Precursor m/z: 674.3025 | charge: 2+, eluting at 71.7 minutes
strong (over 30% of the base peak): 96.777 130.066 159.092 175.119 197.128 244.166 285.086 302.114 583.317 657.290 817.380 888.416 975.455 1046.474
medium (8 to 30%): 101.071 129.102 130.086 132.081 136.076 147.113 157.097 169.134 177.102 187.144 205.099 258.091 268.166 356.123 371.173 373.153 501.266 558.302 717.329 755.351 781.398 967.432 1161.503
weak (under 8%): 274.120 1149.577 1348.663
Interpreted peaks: imm(Q) = 101.071 | y(1)-H2O = 129.102 | y(1)-NH3 = 130.086 | y(1) = 147.113 | imm(W) = 159.092 | y(2) = 244.166 | a(2) = 274.120 | b(2) = 302.114 | b(3) = 373.153 | y(4) = 558.302 | y(7) = 817.380 | y(8) = 888.416 | y(9) = 975.455 | y(10) = 1046.474 | y(11) = 1161.503
Candidates:
1. WDASAGSDWQPK, 0.99
Modified residues: none
Formula: C60H82N16O20
Calculated mass: 1346.5891 Da
Share of listed intensity explained: 45%
Bonds covered: 8 of 11
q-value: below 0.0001
Taxon: Escherichia coli
Precursor neutral mass: 1346.590 Da

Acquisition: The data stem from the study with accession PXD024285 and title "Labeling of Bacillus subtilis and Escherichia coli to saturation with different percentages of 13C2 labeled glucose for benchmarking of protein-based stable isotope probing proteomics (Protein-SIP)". Species in the dataset: Escherichia coli and Bacillus subtilis subsp. subtilis 6051-HGW. Cell pellets lysed in SDS/DTT buffer at 95 °C, FASP tryptic digestion; 400-800 ng peptides on C18 precolumn and 50 cm PepMap C18 column, 140 min gradient, Q Exactive Plus, MS1 resolution 70,000, data-dependent MS/MS. The sample: strain: K12; material: cells; medium: M9 minimal medium with glucose; treatment: glucose-2-13C labeling; dose: 0% 13C2 glucose (natural abundance). Cleaved with trypsin. Mass spectrometer: Q Exactive Plus. Fragmentation method: HCD.